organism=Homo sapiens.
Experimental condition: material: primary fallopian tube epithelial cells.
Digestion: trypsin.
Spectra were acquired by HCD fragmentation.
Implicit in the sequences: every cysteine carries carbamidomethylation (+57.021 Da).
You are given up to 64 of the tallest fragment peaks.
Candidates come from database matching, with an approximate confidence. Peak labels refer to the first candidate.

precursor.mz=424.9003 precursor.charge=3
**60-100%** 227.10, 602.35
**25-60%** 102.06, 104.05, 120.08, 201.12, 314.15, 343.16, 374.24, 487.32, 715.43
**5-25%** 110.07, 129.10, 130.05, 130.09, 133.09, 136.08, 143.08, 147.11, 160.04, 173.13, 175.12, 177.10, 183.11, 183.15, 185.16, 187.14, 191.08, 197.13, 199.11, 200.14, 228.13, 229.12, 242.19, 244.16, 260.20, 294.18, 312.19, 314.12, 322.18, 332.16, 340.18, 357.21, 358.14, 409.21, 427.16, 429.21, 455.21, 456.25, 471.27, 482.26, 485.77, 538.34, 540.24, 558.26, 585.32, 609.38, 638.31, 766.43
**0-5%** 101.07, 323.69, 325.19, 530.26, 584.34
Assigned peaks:
* 147.11 = y1 +K
* 260.20 = y2 +L
* 374.24 = y3 +N
* 487.32 = y4 +L
* 244.16 = y4(2+)
* 602.35 = y5 +D
* 715.43 = y6 +I
* 471.27 = y8(2+) +PE
* 201.12 = b2 +IS
* 332.16 = b3 +M
* 429.21 = b4 +P
* 558.26 = b5 +E
* 129.10 = y1-18
* 130.09 = y1-17
* 242.19 = y2-18
* 357.21 = y3-17
* 584.34 = y5-18
* 585.32 = y5-17
* 183.11 = b2-18
* 314.15 = b3-18
* 540.24 = b5-18
* 173.13 = a2
* 530.26 = a5
* 199.11 = PE-28 internal
* 200.14 = LN-28 internal
* 227.10 = PE internal
* 228.13 = LN internal
* 229.12 = ID internal
* 322.18 = PEI-18 internal
* 340.18 = PEI internal
* 343.16 = DLN internal
* 358.14 = MPE internal
* 455.21 = PEID internal
* 456.25 = IDLN internal
* 102.06 = imm. E
* 104.05 = imm. M
Top hit: ISMPEIDLNLK (confidence 99%)
Modifications: none | Elemental formula: C56H97N13O18S | Calculated monoisotopic mass: 1271.6795 Da | Mass error: -0.4 ppm | From protein: Neuroblast differentiation-associated protein AHNAK (AHNAK, Q09666) | Taxon: Homo sapiens | Residues the ladder does not order: I1-S2